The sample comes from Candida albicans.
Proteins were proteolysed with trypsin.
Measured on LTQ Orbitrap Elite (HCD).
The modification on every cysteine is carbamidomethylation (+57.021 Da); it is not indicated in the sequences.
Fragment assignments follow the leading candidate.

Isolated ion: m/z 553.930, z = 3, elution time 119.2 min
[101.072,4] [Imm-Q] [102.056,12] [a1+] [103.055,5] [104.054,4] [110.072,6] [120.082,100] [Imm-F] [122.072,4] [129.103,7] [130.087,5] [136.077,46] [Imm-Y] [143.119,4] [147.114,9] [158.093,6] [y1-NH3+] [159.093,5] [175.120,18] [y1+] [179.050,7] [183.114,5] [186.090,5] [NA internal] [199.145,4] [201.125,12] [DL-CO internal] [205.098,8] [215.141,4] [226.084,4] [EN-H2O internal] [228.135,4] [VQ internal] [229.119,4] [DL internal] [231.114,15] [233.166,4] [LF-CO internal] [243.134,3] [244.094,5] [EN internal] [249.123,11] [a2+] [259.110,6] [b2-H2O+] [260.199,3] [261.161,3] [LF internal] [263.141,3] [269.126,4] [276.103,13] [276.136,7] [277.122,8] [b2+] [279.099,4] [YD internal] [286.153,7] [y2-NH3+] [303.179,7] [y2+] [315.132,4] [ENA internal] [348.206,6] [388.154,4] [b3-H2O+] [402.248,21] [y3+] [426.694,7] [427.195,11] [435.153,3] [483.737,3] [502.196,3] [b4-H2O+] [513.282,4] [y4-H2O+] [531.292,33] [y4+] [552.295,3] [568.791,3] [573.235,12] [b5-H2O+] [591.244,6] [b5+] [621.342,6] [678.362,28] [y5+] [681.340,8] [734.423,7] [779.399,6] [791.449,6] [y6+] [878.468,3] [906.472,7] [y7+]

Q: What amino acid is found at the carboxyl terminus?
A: Residue: arginine (R).

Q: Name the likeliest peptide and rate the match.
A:
  EFENAYDLFEVQR (confidence 99%)

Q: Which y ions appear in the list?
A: y1, y2, y3, y4, y5, y6 and y7.

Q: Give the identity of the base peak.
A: m/z 120.082: Imm-F, the immonium ion of phenylalanine.

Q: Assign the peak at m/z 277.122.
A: Peak m/z 277.122 -> b2+: the first 2 residues (EF), charge 1+.